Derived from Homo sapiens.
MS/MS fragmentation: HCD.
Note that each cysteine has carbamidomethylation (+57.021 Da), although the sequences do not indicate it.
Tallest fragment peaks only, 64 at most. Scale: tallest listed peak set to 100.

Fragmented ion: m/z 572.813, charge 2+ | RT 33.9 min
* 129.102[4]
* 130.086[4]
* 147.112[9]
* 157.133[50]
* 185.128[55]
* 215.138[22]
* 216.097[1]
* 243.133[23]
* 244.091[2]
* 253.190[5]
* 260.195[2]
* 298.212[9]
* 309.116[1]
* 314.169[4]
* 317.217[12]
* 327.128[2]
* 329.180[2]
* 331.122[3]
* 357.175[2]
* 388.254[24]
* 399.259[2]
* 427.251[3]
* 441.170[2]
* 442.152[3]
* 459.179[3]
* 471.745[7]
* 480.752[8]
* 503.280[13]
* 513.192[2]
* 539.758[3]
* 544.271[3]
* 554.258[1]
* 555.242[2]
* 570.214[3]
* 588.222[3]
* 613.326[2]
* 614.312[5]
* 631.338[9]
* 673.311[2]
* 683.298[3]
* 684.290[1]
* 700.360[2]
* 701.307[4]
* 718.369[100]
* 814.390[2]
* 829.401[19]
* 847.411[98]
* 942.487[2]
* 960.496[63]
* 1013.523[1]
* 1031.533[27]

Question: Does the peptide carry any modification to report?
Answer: Negative.

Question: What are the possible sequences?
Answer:
* LAIESQDAGIK - 0.99

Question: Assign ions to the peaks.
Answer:
* 147.112 = y1
* 260.195 = y2
* 317.217 = y3
* 388.254 = y4
* 503.280 = y5
* 631.338 = y6
* 718.369 = y7
* 847.411 = y8
* 960.496 = y9
* 480.752 = y9(2+)
* 1031.533 = y10
* 185.128 = b2
* 298.212 = b3
* 427.251 = b4
* 129.102 = y1-H2O
* 130.086 = y1-NH3
* 613.326 = y6-H2O
* 614.312 = y6-NH3
* 700.360 = y7-H2O
* 829.401 = y8-H2O
* 942.487 = y9-H2O
* 471.745 = y9-H2O(2+)
* 1013.523 = y10-H2O
* 157.133 = a2
* 399.259 = a4
* 215.138 = int IE-CO
* 216.097 = int SQ
* 243.133 = int IE
* 244.091 = int QD
* 314.169 = int AIE
* 331.122 = int SQD
* 357.175 = int DAGI